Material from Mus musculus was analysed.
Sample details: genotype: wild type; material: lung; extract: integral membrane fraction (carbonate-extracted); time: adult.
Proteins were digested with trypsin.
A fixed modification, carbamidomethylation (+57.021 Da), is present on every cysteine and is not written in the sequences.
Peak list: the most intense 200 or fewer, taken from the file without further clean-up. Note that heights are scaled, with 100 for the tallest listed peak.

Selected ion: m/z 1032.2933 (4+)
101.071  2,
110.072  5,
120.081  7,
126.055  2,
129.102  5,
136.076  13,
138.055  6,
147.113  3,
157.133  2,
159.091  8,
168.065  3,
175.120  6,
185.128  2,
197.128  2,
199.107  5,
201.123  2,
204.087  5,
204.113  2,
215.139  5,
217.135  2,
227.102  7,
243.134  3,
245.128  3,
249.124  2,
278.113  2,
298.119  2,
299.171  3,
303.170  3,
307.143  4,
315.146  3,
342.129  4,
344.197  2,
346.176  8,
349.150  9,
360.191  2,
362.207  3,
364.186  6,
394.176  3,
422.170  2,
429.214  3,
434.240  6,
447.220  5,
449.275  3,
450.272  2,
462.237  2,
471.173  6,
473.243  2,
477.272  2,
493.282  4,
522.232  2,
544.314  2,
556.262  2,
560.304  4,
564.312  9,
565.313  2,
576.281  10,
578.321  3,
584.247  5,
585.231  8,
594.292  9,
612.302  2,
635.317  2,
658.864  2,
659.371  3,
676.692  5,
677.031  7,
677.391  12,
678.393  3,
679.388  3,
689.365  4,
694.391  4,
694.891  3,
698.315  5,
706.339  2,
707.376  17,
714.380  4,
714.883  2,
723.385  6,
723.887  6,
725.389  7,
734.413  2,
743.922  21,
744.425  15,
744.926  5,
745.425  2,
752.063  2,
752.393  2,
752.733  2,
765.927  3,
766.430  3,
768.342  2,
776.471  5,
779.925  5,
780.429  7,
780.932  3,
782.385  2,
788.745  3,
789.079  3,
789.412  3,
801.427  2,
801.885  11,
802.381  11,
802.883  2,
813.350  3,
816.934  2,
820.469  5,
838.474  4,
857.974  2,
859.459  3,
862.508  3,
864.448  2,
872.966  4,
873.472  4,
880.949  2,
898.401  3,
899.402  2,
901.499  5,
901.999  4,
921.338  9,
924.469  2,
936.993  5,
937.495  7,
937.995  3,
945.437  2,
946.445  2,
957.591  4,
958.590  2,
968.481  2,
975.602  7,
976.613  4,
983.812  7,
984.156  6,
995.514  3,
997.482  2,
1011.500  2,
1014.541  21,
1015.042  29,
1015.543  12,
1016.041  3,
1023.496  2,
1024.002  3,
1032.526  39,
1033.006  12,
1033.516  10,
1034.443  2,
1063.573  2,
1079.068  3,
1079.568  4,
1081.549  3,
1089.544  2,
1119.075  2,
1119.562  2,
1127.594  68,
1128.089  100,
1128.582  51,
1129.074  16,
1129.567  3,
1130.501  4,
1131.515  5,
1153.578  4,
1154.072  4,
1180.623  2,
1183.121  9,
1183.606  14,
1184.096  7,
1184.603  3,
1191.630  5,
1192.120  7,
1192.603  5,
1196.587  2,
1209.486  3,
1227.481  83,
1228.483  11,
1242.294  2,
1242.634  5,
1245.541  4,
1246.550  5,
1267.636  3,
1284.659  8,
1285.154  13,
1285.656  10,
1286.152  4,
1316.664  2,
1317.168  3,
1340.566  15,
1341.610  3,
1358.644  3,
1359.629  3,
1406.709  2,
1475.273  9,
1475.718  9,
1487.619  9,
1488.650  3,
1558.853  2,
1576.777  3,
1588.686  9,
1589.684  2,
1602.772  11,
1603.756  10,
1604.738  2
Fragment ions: 175.120 is y1; 1063.573 is y9; 694.391 is y12++; 743.922 is y13++; 801.427 is y14++; 857.974 is y15++; 901.499 is y16++; 1014.541 is y18++; 676.692 is y18+++; 1079.068 is y19++; 1127.594 is y20++; 752.063 is y20+++; 1191.630 is y21++; 1284.659 is y22++; 937.495 is y24+++; 243.134 is b2; 493.282 is b4; 564.312 is b5; 677.391 is b6; 734.413 is b7; 862.508 is b8; 975.602 is b9; 658.864 is b12++; 723.385 is b13++; 1558.853 is b14; 779.925 is b14++; 872.966 is b15++; 936.993 is b16++; 1119.075 is y20-NH3++; 1183.121 is y21-NH3++; 957.591 is b9-H2O; 714.380 is b13-H2O++; 864.448 is b15-NH3++; 1089.544 is b19-H2O++; 215.139 is a2; 342.129 is int(PED); 344.197 is int(TFL-H2O); 362.207 is int(TFL); 429.214 is int(EIW); 471.173 is int(PEDE); 101.071 is Imm-Q; 110.072 is Imm-H; 120.081 is Imm-F; 159.091 is Imm-W; 565.313 is b5 isotope; 659.371 is b12++ isotope; 677.031 is y18+++ isotope; 678.393 is b6 isotope; 694.891 is y12++ isotope; 714.883 is b13-H2O++ isotope; 723.887 is b13++ isotope; 744.425 is y13++ isotope; 744.926 is y13++ 2nd isotope; 745.425 is y13++ 3rd isotope; 752.393 is y20+++ isotope; 752.733 is y20+++ 2nd isotope; 780.429 is b14++ isotope; 780.932 is b14++ 2nd isotope; 873.472 is b15++ isotope; 901.999 is y16++ isotope; 958.590 is b9-H2O isotope; 976.613 is b9 isotope; 1015.042 is y18++ isotope; 1015.543 is y18++ 2nd isotope; 1016.041 is y18++ 3rd isotope; 1079.568 is y19++ isotope; 1128.089 is y20++ isotope; 1128.582 is y20++ 2nd isotope; 1285.154 is y22++ isotope; 1285.656 is y22++ 2nd isotope; 1286.152 is y22++ 3rd isotope
Putative peptide: EILHAIGKIPEDEIWQPEPESLDVPARPITSTFLER
Confidence in the match: very likely, 90%
Also possible: -
Intensity explained: 46%
Source protein: Amine oxidase [flavin-containing] B (Maob, Q8BW75)
Organism: Mus musculus
Neutral mass: 4125.144 Da